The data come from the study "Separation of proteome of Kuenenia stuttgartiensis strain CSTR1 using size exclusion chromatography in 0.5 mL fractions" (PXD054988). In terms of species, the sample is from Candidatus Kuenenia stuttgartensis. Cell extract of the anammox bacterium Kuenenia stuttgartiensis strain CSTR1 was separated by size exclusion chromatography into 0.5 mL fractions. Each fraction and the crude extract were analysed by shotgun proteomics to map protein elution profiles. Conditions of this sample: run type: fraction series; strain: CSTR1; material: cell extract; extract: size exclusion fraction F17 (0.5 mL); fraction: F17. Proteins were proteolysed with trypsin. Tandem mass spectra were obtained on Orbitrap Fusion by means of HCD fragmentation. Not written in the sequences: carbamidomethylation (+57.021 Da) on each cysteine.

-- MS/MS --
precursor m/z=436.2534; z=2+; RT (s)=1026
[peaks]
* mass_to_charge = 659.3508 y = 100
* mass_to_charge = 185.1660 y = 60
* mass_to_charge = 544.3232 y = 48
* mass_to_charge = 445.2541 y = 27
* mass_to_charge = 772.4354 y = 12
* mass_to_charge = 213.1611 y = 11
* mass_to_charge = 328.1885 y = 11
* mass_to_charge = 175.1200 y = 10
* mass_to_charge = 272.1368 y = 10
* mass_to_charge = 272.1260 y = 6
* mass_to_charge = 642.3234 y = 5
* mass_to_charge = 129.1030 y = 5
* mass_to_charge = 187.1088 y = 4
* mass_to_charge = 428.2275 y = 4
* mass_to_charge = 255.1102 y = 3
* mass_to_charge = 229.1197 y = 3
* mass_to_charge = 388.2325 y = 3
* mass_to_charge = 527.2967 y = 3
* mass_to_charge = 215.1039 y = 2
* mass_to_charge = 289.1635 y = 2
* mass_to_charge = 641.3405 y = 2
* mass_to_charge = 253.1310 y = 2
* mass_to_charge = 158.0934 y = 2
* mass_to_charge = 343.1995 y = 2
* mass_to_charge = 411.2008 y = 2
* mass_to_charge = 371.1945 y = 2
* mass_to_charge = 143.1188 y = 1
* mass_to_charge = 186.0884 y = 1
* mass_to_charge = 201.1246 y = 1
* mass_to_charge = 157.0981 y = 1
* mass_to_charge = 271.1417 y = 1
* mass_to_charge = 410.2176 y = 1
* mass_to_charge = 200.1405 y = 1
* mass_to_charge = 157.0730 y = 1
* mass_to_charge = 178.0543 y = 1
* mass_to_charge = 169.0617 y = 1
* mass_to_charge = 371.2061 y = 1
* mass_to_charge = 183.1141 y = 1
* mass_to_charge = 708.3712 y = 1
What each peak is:
129.1030 → int. VG-CO
157.0981 → int. VG
158.0934 → y1-NH3
175.1200 → y1
185.1660 → a2
187.1088 → int. DV-CO
201.1246 → int. ID-CO
213.1611 → b2
215.1039 → int. DV
229.1197 → int. ID
271.1417 → int. GVN
272.1260 → int. DVG
272.1368 → y2-NH3
289.1635 → y2
328.1885 → b3
371.1945 → int. DVGV
371.2061 → y3-NH3
388.2325 → y3
428.2275 → y4-NH3
445.2541 → y4
527.2967 → y5-NH3
544.3232 → y5
641.3405 → y6-H2O
642.3234 → y6-NH3
659.3508 → y6
772.4354 → y7
Leading candidate: VIDVGVNR
P(correct): 99%
PTMs: none | Mass error: -0.1 ppm | Matched intensity: 95% | Protein's organism: Kuenenia stuttgartiensis | Stretches of unproven order: none